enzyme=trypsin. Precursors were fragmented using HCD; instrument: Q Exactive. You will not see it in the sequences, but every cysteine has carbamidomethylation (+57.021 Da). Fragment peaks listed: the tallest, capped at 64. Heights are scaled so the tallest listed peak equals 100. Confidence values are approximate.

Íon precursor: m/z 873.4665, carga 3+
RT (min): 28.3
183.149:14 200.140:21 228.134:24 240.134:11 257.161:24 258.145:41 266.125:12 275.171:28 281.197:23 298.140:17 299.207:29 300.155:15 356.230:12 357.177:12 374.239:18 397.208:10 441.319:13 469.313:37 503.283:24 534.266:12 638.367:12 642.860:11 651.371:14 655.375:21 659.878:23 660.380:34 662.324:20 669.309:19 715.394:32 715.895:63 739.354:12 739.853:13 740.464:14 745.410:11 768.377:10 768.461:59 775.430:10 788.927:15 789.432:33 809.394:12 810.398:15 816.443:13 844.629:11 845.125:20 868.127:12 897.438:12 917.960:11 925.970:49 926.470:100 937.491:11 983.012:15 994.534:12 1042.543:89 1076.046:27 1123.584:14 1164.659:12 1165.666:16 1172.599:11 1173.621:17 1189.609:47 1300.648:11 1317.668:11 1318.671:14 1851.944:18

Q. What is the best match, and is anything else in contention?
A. KAVGLGELPPTTHQFPEALEEVQK (99%)

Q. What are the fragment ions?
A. y16²⁺ 13C (926.470), y9 (1042.543), b8 (768.461), y16²⁺ (925.970), y10 (1189.609), y2-NH3 (258.145), b5 (469.313), b14²⁺ (715.394), b3 (299.207), y2 (275.171), internal VQ (228.134), y4 (503.283), y2-H2O (257.161), b3-H2O (281.197), b7 (655.375), b2 (200.140), internal PPTTHQ (662.324), internal PEALEE (669.309), y3 (374.239), internal PEA (298.140), b12 13C (1165.666), internal LGE (300.155), b15²⁺ (788.927), b13²⁺ (651.371), a8 (740.464), y11 13C (1318.671), a5 (441.319), y7 (816.443), internal HQ (266.125), internal PPTTH (534.266), b12 (1164.659), internal EVQ (357.177), b4 (356.230), b18²⁺ (937.491), y6 (745.410), y11-NH3 (1300.648), y11 (1317.668), internal GELP (397.208)

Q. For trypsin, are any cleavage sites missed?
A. 1, C-terminal to K1.

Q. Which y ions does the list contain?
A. y2, y3, y4, y6, y7, y9, y10, y11 and y16.

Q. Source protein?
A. H(2):CoB-CoM heterodisulfide,ferredoxin reductase subunit C (hdrC, O27906, Methanothermobacter thermautotrophicus), residues 141 to 164.

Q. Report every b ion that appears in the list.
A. b2, b3, b4, b5, b7, b8, b12, b13, b14, b15 and b18.